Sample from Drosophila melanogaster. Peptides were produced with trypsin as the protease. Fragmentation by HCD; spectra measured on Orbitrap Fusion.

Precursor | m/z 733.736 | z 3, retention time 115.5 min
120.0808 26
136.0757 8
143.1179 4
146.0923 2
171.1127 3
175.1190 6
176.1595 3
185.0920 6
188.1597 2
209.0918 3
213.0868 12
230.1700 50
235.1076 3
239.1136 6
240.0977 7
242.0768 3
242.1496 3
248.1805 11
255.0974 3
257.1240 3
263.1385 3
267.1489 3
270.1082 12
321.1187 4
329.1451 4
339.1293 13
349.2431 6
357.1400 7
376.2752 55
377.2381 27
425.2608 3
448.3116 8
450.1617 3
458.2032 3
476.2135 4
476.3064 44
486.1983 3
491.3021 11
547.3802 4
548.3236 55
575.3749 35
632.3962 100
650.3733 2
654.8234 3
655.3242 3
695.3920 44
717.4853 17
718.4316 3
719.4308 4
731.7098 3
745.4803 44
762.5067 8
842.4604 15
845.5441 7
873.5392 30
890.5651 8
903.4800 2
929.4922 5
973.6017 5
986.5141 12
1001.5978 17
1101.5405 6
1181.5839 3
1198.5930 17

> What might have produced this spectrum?
- (+229.16)-FVVGLQQPDGSFFGDK(+229.16) (0.99)

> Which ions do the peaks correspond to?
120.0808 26 imm. F
136.0757 8 n/a
143.1179 4 int. GL-CO
146.0923 2 n/a
171.1127 3 int. GL
175.1190 6 n/a
176.1595 3 n/a
185.0920 6 int. PD-CO
188.1597 2 n/a
209.0918 3 n/a
213.0868 12 int. PD
230.1700 50 cleaved tag
235.1076 3 int. SF
239.1136 6 n/a
240.0977 7 n/a
242.0768 3 n/a
242.1496 3 int. LQ
248.1805 11 n/a
255.0974 3 n/a
257.1240 3 int. QQ
263.1385 3 n/a
267.1489 3 n/a
270.1082 12 int. PDG
321.1187 4 n/a
329.1451 4 n/a
339.1293 13 n/a
349.2431 6 a1
357.1400 7 int. PDGS
376.2752 55 y1
377.2381 27 b1
425.2608 3 n/a
448.3116 8 a2
450.1617 3 n/a
458.2032 3 n/a
476.2135 4 n/a
476.3064 44 b2
486.1983 3 n/a
491.3021 11 y2
547.3802 4 a3
548.3236 55 y3
575.3749 35 b3
632.3962 100 b4
650.3733 2 n/a
654.8234 3 y10-H2O^2+
655.3242 3 y10-H2O^2+ 13C
695.3920 44 y4
717.4853 17 a5
718.4316 3 n/a
719.4308 4 n/a
731.7098 3 n/a
745.4803 44 b5
762.5067 8 n/a
842.4604 15 y5
845.5441 7 a6
873.5392 30 b6
890.5651 8 n/a
903.4800 2 n/a
929.4922 5 y6
973.6017 5 a7
986.5141 12 y7
1001.5978 17 b7
1101.5405 6 y8
1181.5839 3 n/a
1198.5930 17 y9

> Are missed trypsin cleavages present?
No site was missed.

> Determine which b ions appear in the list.
b1, b2, b3, b4, b5, b6 and b7.

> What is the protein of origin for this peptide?
Geranylgeranyl transferase type-2 subunit beta (RabGGTb, Q9XZ68), residues 134 to 149.

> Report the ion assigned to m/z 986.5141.
m/z 986.5141 is labelled y7, which refers to the last 7 residues (GSFFGDK), charge 1+.